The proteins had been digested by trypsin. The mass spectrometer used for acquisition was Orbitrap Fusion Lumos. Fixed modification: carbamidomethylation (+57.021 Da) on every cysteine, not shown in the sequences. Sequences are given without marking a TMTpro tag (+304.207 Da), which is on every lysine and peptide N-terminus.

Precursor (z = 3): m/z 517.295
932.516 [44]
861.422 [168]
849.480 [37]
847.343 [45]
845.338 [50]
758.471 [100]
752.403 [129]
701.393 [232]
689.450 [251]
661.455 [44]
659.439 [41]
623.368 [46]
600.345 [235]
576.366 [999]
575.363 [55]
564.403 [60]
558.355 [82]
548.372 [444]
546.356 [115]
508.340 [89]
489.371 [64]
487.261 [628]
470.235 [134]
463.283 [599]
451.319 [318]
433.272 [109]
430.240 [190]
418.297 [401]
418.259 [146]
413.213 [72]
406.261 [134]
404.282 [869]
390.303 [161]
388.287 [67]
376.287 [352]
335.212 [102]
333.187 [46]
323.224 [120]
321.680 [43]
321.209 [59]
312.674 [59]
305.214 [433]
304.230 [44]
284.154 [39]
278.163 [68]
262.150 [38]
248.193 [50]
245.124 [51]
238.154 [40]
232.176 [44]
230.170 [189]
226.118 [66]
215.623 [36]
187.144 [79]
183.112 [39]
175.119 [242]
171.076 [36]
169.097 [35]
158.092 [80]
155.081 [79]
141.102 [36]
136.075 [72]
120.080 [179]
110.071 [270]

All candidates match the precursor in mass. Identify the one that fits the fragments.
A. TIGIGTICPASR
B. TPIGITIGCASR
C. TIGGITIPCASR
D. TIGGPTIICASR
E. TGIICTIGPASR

E

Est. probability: 99%
Ion assignments:
175.119,y1
262.150,y2
333.187,y3
430.240,y4
215.623,y4++
487.261,y5
600.345,y6
701.393,y7
861.422,y8
406.261,b1
463.283,b2
576.366,b3
689.450,b4
849.480,b5
158.092,y1-NH3
245.124,y2-NH3
413.213,y4-NH3
470.235,y5-NH3
558.355,b3-H2O
932.516,b6-H2O
548.372,a3
661.455,a4
141.102,internal PA-CO
155.081,internal GP
169.097,internal PA
226.118,internal GPA
305.214,tag ion